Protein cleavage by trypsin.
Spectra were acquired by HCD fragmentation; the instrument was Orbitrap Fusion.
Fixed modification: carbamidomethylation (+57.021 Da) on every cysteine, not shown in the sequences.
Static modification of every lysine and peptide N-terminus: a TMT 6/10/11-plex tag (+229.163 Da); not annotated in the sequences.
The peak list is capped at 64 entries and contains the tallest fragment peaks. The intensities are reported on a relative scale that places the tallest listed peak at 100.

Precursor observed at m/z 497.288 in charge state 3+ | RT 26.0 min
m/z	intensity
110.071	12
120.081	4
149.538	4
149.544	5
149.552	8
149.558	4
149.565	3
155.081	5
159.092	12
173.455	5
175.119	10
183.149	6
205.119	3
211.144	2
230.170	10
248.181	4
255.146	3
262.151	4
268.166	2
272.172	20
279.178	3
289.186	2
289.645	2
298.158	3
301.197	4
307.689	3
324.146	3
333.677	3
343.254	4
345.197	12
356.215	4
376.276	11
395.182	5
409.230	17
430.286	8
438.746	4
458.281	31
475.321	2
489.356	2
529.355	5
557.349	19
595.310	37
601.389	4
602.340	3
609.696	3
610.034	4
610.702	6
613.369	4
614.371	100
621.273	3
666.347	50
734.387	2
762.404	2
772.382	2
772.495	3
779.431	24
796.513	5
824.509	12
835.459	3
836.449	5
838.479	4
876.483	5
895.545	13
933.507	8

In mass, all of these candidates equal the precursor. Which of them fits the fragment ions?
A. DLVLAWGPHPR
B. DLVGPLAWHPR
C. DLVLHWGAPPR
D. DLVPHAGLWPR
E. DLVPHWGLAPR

Candidate B, DLVGPLAWHPR. Matched b and y ions per candidate: 8 for A, 18 for B, 6 for C, 7 for D and 7 for E.

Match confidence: 99%
Peak labels:
175.119,y_1
272.172,y_2
409.230,y_3
205.119,y_3 2+
595.310,y_4
298.158,y_4 2+
666.347,y_5
333.677,y_5 2+
779.431,y_6
876.483,y_7
438.746,y_7 2+
933.507,y_8
345.197,b_1
458.281,b_2
557.349,b_3
614.371,b_4
824.509,b_6
895.545,b_7
255.146,y_2-NH3
289.645,y_4-NH3 2+
762.404,y_6-NH3
430.286,a_2
529.355,a_3
796.513,a_6
155.081,internal GP
183.149,internal PL-CO
211.144,internal PL
268.166,internal GPL
324.146,internal WH
395.182,internal AWH
110.071,imm H
159.092,imm W
230.170,tag ion